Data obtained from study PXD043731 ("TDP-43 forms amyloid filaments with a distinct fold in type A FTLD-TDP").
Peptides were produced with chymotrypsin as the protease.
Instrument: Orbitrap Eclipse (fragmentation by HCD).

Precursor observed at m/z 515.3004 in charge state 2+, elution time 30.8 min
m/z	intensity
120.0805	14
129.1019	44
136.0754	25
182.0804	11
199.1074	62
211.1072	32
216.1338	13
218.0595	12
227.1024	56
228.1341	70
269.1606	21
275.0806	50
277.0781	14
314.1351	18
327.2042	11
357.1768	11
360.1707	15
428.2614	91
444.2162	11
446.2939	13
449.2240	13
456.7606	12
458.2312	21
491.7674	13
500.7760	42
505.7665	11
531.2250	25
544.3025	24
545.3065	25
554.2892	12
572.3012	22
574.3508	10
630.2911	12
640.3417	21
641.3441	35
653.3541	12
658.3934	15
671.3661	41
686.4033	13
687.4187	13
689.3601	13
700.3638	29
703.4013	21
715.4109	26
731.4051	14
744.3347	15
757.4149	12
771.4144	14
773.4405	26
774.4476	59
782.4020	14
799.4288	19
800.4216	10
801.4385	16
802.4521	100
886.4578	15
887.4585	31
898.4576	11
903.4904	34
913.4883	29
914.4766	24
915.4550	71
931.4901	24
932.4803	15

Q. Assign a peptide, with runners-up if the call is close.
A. VQVEQSKVL (prob. 99%)

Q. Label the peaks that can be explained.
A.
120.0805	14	?
129.1019	44	?
136.0754	25	?
182.0804	11	?
199.1074	62	?
211.1072	32	b2-NH3
216.1338	13	?
218.0595	12	?
227.1024	56	?
228.1341	70	b2
269.1606	21	?
275.0806	50	?
277.0781	14	?
314.1351	18	?
327.2042	11	b3
357.1768	11	int QVE
360.1707	15	?
428.2614	91	?
444.2162	11	?
446.2939	13	y4
449.2240	13	?
456.7606	12	y8-H2O²⁺
458.2312	21	?
491.7674	13	?
500.7760	42	?
505.7665	11	?
531.2250	25	?
544.3025	24	?
545.3065	25	?
554.2892	12	?
572.3012	22	?
574.3508	10	y5
630.2911	12	?
640.3417	21	?
641.3441	35	?
653.3541	12	?
658.3934	15	?
671.3661	41	?
686.4033	13	?
687.4187	13	?
689.3601	13	?
700.3638	29	?
703.4013	21	y6
715.4109	26	?
731.4051	14	?
744.3347	15	?
757.4149	12	?
771.4144	14	?
773.4405	26	?
774.4476	59	?
782.4020	14	b7-NH3
799.4288	19	b7
800.4216	10	?
801.4385	16	?
802.4521	100	y7
886.4578	15	?
887.4585	31	?
898.4576	11	?
903.4904	34	?
913.4883	29	y8-NH3
914.4766	24	?
915.4550	71	?
931.4901	24	?
932.4803	15	?

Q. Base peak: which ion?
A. m/z 802.4521 = y7; the last 7 residues (VEQSKVL), charge 1+.

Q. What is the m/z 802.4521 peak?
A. Identity of m/z 802.4521: y7 - the last 7 residues (VEQSKVL), charge 1+.